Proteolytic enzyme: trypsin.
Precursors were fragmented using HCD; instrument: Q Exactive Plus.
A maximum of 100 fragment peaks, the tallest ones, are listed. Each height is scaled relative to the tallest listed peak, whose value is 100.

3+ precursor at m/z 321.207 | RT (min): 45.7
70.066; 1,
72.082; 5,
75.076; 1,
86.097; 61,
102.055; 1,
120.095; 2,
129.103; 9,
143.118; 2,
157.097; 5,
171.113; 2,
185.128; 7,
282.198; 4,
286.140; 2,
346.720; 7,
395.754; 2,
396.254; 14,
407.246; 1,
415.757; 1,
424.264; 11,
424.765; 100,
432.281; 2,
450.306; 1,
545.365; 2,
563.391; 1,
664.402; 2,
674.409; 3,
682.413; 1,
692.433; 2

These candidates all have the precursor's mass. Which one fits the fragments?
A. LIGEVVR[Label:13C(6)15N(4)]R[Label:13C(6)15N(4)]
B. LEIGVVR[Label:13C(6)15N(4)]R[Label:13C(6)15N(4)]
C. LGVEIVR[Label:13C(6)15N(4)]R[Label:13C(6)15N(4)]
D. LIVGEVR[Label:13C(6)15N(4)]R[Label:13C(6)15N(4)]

Option C, LGVEIVR[Label:13C(6)15N(4)]R[Label:13C(6)15N(4)]. The b and y ions that match come to 3 for A, 3 for B, 9 for C and 3 for D.

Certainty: near certain, 99%
Peak assignments: 72.082 [immonium V], 86.097 [immonium L/I], 102.055 [immonium E], 129.103 [int GV-28], 143.118 [a_2], 157.097 [int GV], 171.113 [b_2], 185.128 [y_1], 282.198 [y_4^2], 286.140 [int GVE], 346.720 [y_5^2], 396.254 [y_6^2], 415.757 [y_7-18^2], 424.765 [y_7^2], 450.306 [y_3], 563.391 [y_4], 692.433 [y_5]